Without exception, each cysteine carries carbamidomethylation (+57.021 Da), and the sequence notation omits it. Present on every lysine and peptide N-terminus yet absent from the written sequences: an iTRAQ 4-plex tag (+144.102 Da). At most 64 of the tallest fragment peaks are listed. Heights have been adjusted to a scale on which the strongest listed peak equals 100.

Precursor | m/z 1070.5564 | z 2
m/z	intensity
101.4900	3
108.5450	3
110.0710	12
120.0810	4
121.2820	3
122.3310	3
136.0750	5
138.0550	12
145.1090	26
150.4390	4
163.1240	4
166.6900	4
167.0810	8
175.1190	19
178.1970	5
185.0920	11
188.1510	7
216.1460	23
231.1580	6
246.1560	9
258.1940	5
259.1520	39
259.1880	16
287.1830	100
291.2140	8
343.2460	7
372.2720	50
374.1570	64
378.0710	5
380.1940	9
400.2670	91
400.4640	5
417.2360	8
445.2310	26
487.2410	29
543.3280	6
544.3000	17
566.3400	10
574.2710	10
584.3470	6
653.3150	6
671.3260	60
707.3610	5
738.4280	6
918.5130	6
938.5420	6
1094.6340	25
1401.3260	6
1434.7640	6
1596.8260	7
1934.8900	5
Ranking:
1. NWVYSHDGVSLHELLAR 99%
PTMs: only the fixed ones
Molecular formula: C94[13C]3H146N27[15N]O27
Calculated monoisotopic mass: 2139.0983 Da
Share of listed intensity explained: 28%
Bonds covered: 9 of 16
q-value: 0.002
Protein match: Frataxin, mitochondrial (Fxn, O35943)
Location: 169-185
Species: Mus musculus
Peak assignments:
* 175.1190 = y1
* 246.1560 = y2
* 738.4280 = y6
* 938.5420 = y8
* 1094.6340 = y10
* 1596.8260 = y14
* 259.1520 = b1
* 445.2310 = b2
* 544.3000 = b3
* 707.3610 = b4
* 231.1580 = a1
* 417.2360 = a2
* 380.1940 = internal LHE
* 110.0710 = imm. H
* 136.0750 = imm. Y
* 145.1090 = cleaved tag

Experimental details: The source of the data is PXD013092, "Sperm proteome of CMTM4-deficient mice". The sample comes from Mus musculus. The sample: material: sperm; itraq mix: Cmtm4 knockout and wild type. Digest: trypsin. Spectra were acquired on Q Exactive.